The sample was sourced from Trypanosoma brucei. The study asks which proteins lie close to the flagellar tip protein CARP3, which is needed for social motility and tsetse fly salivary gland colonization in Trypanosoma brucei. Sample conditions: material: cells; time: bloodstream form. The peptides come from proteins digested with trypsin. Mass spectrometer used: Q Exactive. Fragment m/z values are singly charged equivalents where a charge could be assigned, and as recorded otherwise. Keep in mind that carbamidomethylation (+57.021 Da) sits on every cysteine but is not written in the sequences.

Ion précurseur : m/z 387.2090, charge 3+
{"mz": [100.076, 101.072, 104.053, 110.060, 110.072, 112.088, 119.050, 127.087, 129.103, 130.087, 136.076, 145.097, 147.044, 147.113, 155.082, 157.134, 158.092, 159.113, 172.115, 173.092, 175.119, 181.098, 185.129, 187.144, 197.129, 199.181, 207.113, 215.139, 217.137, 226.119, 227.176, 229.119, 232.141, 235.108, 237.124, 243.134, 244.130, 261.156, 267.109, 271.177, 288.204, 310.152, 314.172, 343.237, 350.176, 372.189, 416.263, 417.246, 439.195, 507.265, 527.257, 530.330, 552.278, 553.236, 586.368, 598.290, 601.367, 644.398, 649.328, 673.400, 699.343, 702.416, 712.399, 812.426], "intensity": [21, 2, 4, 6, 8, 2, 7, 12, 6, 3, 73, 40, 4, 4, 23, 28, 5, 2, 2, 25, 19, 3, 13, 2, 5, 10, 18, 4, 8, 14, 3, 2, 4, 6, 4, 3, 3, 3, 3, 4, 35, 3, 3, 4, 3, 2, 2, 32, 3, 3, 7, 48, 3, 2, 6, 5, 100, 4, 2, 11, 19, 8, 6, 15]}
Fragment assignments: y1 +K = 147.113, y2 +N = 261.156, y4 +HE = 527.257, y5 +A = 598.290, y6 +T = 699.343, y6^2 = 350.176, y7 +L = 812.426, b2 +YA = 235.108, y1-18 = 129.103, y1-17 = 130.087, y2-17 = 244.130, y3-18 = 372.189, a2 = 207.113, TAH internal = 310.152, TAHE internal = 439.195, H immonium = 110.072, Y immonium = 136.076
Candidate sequences:
#1 YALLTAHENK: confident
Modified residues: none; Precursor error: +1.6 ppm; Share of listed intensity explained: 25%; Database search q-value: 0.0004; Protein match: Protein phosphatase 2C, putative (Tb06.28P18.780, Q585N1); Position in protein: 323-332; Neutral mass: 1158.605 Da